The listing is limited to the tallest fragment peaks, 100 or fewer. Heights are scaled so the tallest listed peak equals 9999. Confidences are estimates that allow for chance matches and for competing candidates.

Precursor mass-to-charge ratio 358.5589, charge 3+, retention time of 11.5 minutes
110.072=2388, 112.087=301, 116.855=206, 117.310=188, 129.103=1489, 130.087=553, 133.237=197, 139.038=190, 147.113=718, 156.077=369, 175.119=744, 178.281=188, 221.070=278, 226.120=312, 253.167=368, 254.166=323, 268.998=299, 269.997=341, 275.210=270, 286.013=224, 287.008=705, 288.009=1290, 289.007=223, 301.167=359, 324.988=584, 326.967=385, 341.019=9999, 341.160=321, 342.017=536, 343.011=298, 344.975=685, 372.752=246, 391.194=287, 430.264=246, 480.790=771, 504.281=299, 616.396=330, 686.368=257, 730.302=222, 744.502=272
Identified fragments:
ion	m/z
y1 +K	147.113
y2 +K	275.210
y5 +DLL	616.396
y6 +K	744.502
y6(2+)	372.752
y7(2+) +D	430.264
y8(2+) +T	480.790
b6	686.368
y1-18	129.103
y1-17	130.087
Peptide matches:
1. ITDKDLLKK - 0.90
Mods: none
Formula: C48H88N12O15
Theoretical neutral mass: 1072.6492 Da
Bond coverage: 7 of 8
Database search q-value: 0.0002
Protein match: Mitochondrial transcription factor 1 (MTF1, P14908)
Protein's organism: Saccharomyces cerevisiae
Neutral mass: 1072.655 Da
Stretches of unproven order: D5-L6

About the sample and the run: Sample source (organism): Saccharomyces cerevisiae. Sample conditions: material: mitochondria; genotype: fmp40 deletion; method: Orbitrap Exploris 480, DDA positive mode. Enzyme used for proteolysis: trypsin. Fragmented using HCD.